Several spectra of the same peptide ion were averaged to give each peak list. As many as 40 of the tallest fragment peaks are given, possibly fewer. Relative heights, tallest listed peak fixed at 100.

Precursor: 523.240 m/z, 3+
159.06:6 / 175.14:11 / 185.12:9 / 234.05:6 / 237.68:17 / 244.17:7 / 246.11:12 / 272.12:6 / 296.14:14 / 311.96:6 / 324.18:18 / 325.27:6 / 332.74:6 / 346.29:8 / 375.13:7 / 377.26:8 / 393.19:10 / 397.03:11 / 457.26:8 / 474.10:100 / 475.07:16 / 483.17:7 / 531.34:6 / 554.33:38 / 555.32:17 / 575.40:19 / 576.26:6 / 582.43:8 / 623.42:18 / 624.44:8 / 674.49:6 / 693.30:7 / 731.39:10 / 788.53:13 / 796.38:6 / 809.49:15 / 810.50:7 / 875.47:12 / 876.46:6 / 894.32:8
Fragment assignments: 175.14: y1 +R | 246.11: y2 +A | 377.26: y3 +M | 474.10: y4 +P | 237.68: y4++ | 575.40: y5 +T | 674.49: y6 +V | 731.39: y7 +G | 788.53: y8 +G | 875.47: y9 +S | 244.17: b2 +RS | 693.30: b6 | 894.32: b9 +SGG | 457.26: y4-NH3 | 393.19: b3-H2O | 234.05: b5-H3PO4++ | 796.38: b9-H3PO4 | 475.07: y4 isotope | 576.26: y5 isotope | 876.46: y9 isotope
Top hit: RSS[+79.9663]GPQSGGVTPMAR
Confidence in the match: 70%
Not ruled out: RS[+79.9663]SGPQSGGVTPMAR [30%]

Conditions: The material is from Zea mays. Ion dissociation was performed by HCD. Fragments were measured at unit resolution, so match them within 0.5 m/z.